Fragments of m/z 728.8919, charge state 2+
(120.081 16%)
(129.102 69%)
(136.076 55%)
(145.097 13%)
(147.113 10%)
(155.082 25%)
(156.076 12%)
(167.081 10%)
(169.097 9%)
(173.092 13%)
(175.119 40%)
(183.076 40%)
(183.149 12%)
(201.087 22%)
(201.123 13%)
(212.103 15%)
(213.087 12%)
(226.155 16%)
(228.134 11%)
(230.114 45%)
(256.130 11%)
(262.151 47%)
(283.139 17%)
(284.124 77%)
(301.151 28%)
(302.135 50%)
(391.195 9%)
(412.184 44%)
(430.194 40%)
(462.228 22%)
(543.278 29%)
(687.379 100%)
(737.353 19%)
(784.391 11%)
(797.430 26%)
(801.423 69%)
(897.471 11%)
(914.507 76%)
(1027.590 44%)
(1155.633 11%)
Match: [Acetyl]-SATQLLNPKAESR (confident)
Molecular formula: C61H105N19O22
Cleavages seen: 10 of 12
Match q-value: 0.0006
Stretches of unproven order: S1-A2, P8-K9
Annotation:
| m/z | ion |
|---|---|
| 175.119 | y1+ |
| 262.151 | y2+ |
| 391.195 | y3+ |
| 462.228 | y4+ |
| 687.379 | y6+ |
| 801.423 | y7+ |
| 914.507 | y8+ |
| 1027.590 | y9+ |
| 201.087 | b2+ |
| 302.135 | b3+ |
| 430.194 | b4+ |
| 543.278 | b5+ |
| 784.391 | y7-NH3+ |
| 183.076 | b2-H2O+ |
| 284.124 | b3-H2O+ |
| 412.184 | b4-H2O+ |
| 173.092 | a2+ |
| 212.103 | int(NP) |
| 226.155 | int(PK) |
| 228.134 | int(LN) |
| 230.114 | int(TQ) |
| 283.139 | int(ATQ-H2O) |
| 301.151 | int(ATQ) |

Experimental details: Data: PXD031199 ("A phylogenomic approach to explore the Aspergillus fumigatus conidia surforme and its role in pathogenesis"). Digested with trypsin. Acquisition was done on Q Exactive HF.